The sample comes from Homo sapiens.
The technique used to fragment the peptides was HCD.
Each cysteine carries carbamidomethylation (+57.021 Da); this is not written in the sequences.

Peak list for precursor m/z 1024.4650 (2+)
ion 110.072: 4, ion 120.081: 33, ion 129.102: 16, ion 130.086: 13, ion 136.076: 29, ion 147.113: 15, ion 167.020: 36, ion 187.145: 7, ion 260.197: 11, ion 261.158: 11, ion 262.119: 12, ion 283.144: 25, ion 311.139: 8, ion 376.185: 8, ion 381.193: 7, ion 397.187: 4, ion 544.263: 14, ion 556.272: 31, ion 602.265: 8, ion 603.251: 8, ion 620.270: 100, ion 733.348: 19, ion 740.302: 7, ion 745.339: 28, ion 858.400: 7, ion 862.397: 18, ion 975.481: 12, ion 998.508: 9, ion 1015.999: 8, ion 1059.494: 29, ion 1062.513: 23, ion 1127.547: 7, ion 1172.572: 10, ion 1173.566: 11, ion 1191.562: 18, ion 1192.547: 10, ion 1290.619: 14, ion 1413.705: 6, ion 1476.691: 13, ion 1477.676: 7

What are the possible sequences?
YFGGFGEVESIELPM(ox)DNK
Confidence: 0.90

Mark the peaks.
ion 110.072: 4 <?>, ion 120.081: 33 <Imm-F>, ion 129.102: 16 <y1-H2O>, ion 130.086: 13 <y1-NH3>, ion 136.076: 29 <Imm-Y>, ion 147.113: 15 <y1>, ion 167.020: 36 <?>, ion 187.145: 7 <?>, ion 260.197: 11 <?>, ion 261.158: 11 <y2>, ion 262.119: 12 <int FGG>, ion 283.144: 25 <a2>, ion 311.139: 8 <b2>, ion 376.185: 8 <y3>, ion 381.193: 7 <?>, ion 397.187: 4 <?>, ion 544.263: 14 <?>, ion 556.272: 31 <y5-CH4SO>, ion 602.265: 8 <y5-H2O>, ion 603.251: 8 <?>, ion 620.270: 100 <y5>, ion 733.348: 19 <y6>, ion 740.302: 7 <b7-H2O>, ion 745.339: 28 <?>, ion 858.400: 7 <?>, ion 862.397: 18 <y7>, ion 975.481: 12 <y8>, ion 998.508: 9 <?>, ion 1015.999: 8 <?>, ion 1059.494: 29 <?>, ion 1062.513: 23 <y9>, ion 1127.547: 7 <?>, ion 1172.572: 10 <?>, ion 1173.566: 11 <?>, ion 1191.562: 18 <y10>, ion 1192.547: 10 <?>, ion 1290.619: 14 <y11>, ion 1413.705: 6 <?>, ion 1476.691: 13 <y13>, ion 1477.676: 7 <?>

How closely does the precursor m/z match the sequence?
m/z (calc) = 1024.4695; error = -4.4 ppm.

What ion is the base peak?
At m/z 620.270: y5, corresponding to the last 5 residues (PMDNK), charge 1+.

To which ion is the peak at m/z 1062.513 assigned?
That's y9 at m/z 1062.513, in other words the last 9 residues (SIELPMDNK), charge 1+.

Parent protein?
Heterogeneous nuclear ribonucleoprotein D0 (HNRNPD, Q14103), residues 201 to 218.